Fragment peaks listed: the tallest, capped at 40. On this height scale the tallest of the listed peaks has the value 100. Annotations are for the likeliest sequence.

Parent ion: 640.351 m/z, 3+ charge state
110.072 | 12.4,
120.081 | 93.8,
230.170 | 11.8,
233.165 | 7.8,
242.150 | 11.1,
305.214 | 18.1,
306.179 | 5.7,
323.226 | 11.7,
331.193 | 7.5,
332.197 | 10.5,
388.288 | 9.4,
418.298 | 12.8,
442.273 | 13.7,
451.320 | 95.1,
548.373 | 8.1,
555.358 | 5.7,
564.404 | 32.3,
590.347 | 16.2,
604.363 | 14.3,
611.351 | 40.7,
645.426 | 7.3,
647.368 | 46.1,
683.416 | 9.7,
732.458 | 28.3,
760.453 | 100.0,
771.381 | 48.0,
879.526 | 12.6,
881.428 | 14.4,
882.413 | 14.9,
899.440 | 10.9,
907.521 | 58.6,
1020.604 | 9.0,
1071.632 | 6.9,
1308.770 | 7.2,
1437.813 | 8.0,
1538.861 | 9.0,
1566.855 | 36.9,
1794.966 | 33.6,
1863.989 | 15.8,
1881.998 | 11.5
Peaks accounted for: y1+ 451.320, y2+ 611.351, y2++ 306.179, y3+ 771.381, y4+ 899.440, b1+ 418.298, b3+ 590.347, b4+ 647.368, b5+ 760.453, b6+ 907.521, b7+ 1020.604, y4-H2O+ 881.428, y4-NH3+ 882.413, a5+ 732.458, a6+ 879.526, internal-LQ 242.150, imm F 120.081, whole tag 305.214
Proposed peptide: [TMTpro]-LGDGLFLQC[Carbamidomethyl]C[Carbamidomethyl]K[TMTpro] [99%]
Chemical formula: C72[13C]14H141N17[15N]4O23S2 | Theoretical neutral mass: 1918.0302 Da | Cleavages seen: 9 of 10 | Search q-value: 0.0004 | Protein match: Isocitrate dehydrogenase [NAD] subunit, mitochondrial (IDH3G, A0A9F2KTH4) | Location: 223-233 | Observed mass: 1918.031 Da

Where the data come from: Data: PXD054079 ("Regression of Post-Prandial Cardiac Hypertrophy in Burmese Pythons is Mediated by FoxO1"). Material from Python bivittatus was analysed. Recorded for this sample: material: heart ventricle tissue; mixed: pooled feeding timepoints (TMT multiplex). The digestion used trypsin. The spectra were recorded on Q Exactive HF-X. Fragment peaks have been charge-reduced to 1+ wherever their charge could be determined.